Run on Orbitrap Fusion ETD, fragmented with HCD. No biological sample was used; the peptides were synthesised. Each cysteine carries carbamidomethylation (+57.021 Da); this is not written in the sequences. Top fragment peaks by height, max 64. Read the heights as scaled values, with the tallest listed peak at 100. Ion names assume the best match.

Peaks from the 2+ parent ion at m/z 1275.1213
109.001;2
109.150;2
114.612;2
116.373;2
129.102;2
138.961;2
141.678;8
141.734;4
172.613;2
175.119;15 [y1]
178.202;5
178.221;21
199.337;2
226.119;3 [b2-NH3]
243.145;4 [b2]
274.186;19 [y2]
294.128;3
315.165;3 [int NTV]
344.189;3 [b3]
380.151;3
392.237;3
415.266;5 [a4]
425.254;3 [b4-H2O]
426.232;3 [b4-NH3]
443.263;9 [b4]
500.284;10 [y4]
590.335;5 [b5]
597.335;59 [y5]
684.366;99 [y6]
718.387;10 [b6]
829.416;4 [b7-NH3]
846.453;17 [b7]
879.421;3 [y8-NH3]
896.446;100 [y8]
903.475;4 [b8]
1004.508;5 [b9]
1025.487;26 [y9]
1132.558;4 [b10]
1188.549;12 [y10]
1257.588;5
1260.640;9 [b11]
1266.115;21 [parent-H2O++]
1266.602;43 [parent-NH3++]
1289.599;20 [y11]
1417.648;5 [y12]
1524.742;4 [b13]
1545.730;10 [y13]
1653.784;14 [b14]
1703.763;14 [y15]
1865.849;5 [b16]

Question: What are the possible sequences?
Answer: KNTVFQQGTQQTYEPDSPPEVR
Probability: 99%

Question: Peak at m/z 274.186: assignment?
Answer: m/z: 274.186 | Ion: y2 | Description: the last 2 residues (VR), charge 1+

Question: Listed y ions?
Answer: y1, y2, y4, y5, y6, y8, y9, y10, y11, y12, y13 and y15.

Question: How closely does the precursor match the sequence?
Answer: Using the theoretical m/z of 1275.1170, one obtains an error of +3.4 ppm.